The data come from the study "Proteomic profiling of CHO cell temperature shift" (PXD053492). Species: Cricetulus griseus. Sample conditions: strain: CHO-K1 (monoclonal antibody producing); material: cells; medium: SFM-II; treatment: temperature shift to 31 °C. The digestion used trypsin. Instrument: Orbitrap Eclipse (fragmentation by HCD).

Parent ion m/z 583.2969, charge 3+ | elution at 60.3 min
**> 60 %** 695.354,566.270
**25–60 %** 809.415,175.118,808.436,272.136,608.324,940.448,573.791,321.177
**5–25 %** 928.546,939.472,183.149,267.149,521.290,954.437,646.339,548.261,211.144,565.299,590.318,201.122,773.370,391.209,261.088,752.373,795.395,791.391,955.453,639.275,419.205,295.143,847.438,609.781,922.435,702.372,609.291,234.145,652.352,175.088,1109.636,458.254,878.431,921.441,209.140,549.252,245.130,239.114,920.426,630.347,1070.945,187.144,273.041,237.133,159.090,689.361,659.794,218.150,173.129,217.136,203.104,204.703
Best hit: STLKDTYMLSSTVSSK 0.99
Modified residues: none
Chemical formula: C74H126N18O28S
Precursor mass error: -1.2 ppm
Cleavages seen: 8 of 15
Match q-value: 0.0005
Protein's organism: Cricetulus griseus
Neutral mass: 1746.869 Da
Residues the ladder does not order: S1-T6, T12-V13, S15-K16
Matched peaks: {"234.145": "y2", "321.177": "y3", "521.290": "y5", "608.324": "y6", "695.354": "y7", "808.436": "y8", "939.472": "y9", "646.339": "b6", "809.415": "b7", "940.448": "b8", "590.318": "y6-H2O", "791.391": "b7-H2O", "922.435": "b8-H2O"}